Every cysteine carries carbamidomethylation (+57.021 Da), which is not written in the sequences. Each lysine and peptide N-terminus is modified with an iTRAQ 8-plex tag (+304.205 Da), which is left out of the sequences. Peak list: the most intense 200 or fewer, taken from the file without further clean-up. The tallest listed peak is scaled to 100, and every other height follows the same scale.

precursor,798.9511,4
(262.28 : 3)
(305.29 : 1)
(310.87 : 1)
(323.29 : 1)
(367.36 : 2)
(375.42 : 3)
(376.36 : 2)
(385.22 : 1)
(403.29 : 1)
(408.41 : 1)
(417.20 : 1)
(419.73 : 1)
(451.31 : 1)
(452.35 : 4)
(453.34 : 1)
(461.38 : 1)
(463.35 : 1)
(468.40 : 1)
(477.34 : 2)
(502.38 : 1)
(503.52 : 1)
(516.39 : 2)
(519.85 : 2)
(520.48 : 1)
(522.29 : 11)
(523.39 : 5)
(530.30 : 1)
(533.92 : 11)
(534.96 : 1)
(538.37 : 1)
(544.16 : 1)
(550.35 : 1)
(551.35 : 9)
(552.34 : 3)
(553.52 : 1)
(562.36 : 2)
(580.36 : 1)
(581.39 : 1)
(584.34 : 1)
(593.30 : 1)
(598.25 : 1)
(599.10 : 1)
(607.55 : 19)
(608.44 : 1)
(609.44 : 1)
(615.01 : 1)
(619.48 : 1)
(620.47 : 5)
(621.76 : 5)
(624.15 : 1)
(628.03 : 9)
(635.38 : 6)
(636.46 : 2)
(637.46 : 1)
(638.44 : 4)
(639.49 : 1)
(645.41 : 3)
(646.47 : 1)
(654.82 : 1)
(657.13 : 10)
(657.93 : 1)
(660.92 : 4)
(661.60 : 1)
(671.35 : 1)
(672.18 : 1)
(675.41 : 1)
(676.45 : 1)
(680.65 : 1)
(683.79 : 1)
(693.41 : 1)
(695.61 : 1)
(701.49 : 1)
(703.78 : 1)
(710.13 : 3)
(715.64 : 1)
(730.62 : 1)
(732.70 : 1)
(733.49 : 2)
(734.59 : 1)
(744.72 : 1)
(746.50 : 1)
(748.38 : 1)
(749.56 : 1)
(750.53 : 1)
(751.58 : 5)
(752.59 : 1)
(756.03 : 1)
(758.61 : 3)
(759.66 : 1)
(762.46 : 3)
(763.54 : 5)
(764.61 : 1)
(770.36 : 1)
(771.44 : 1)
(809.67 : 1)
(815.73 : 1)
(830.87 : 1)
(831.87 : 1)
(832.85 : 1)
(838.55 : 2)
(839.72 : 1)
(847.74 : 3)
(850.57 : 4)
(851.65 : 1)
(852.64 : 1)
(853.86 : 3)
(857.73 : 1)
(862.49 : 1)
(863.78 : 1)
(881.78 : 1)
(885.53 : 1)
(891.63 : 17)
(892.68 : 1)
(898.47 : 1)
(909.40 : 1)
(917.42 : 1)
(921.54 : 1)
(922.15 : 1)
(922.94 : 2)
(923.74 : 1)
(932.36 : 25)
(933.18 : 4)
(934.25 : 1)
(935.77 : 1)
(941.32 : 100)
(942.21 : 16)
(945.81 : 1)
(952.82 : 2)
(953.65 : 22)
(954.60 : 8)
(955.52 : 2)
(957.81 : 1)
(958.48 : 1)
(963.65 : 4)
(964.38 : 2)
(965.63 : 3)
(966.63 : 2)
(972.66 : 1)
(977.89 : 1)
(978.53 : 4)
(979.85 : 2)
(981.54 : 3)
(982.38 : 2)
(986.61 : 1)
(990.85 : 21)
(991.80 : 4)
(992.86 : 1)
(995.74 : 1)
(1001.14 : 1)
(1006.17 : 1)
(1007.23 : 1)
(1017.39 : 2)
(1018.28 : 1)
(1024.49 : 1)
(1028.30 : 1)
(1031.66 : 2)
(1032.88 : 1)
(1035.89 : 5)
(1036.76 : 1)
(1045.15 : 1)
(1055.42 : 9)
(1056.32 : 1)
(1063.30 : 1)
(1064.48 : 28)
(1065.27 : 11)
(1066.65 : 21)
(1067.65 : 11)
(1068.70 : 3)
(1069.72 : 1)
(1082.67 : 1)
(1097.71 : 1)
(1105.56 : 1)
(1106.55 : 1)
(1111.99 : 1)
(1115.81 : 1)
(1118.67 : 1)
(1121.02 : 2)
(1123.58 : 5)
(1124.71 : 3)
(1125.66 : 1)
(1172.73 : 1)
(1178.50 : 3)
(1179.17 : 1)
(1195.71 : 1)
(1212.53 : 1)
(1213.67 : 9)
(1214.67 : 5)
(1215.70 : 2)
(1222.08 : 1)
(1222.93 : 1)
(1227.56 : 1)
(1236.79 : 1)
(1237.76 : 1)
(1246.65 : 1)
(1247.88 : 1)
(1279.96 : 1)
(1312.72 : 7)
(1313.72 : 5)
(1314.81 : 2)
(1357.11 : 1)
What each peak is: 522.29 is y4, 635.38 is y5, 763.54 is y6, 850.57 is y7, 965.63 is y8, 1123.58 is y10, 562.36 is y10(2+), 941.32 is y14(2+), 628.03 is y14(3+), 990.85 is y15(2+), 452.35 is b1, 551.35 is b2, 638.44 is b3, 751.58 is b4, 953.65 is b6, 1213.67 is b8, 607.55 is b8(2+), 1312.72 is b9, 657.13 is b9(2+), 981.54 is y15-18(2+), 620.47 is b3-18, 733.49 is b4-18, 533.92 is y9(2+) or b7(2+), 932.36 is y14-18(2+) or y14-17(2+), 1064.48 is y16(2+) or b14(2+), 1066.65 is b7 or y9, 453.34 is b1 M+1, 552.34 is b2 M+1, 636.46 is y5 M+1, 639.49 is b3 M+1, 734.59 is b4-18 M+1, 752.59 is b4 M+1, 764.61 is y6 M+1, 851.65 is y7 M+1, 954.60 is b6 M+1, 966.63 is y8 M+1, 1124.71 is y10 M+1, 1214.67 is b8 M+1, 1313.72 is b9 M+1
Sequences that fit:
#1 FVSISDLFVPKDLGTDSQIFISR | very high
Modified residues: only the fixed ones
Theoretical neutral mass: 3191.7692 Da
Precursor mass error: +1.9 ppm
Bond coverage: 13 of 22
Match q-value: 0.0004

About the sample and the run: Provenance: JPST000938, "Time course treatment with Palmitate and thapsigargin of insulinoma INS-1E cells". The sample under study is from Rattus rattus. Experimental condition: material: INS-1E insulinoma cells; strain: INS-1E. Digest: trypsin. The instrument was LTQ Orbitrap Velos, and the fragmentation method was CID. Fragment tolerance: 0.5 m/z.